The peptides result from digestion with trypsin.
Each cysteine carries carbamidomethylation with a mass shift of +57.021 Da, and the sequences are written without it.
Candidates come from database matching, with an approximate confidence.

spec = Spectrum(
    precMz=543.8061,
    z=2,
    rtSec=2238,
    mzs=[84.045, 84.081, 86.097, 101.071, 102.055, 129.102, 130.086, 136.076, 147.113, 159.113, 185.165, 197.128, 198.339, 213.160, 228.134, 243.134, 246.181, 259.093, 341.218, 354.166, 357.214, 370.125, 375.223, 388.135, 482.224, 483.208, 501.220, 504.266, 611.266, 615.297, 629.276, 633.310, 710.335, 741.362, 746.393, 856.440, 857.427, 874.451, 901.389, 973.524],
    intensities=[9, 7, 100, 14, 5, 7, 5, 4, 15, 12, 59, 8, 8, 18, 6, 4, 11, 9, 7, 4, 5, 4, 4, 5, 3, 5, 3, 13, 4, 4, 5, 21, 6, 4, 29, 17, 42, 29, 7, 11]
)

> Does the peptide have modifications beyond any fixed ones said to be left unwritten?
Modifications to report: none.

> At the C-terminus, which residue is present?
Lysine (K).

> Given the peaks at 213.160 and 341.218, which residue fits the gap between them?
Subtraction gives 128.058, which matches the residue mass of glutamine (Q) (128.059).

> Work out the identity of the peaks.
147.113 y1, 246.181 y2, 375.223 y3, 504.266 y4, 633.310 y5, 746.393 y6, 874.451 y7, 973.524 y8, 213.160 b2, 341.218 b3, 129.102 y1-H2O, 130.086 y1-NH3, 357.214 y3-H2O, 615.297 y5-H2O, 856.440 y7-H2O, 857.427 y7-NH3, 185.165 a2, 228.134 int. VQ, 243.134 int. LE, 259.093 int. EE, 370.125 int. EEE-H2O, 388.135 int. EEE, 501.220 int. LEEE, 84.045 imm(E-H2O), 84.081 imm(K-NH3), 86.097 imm(L/I), 101.071 imm(Q), 102.055 imm(E)

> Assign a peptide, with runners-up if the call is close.
  IVQLEEEVK [99%]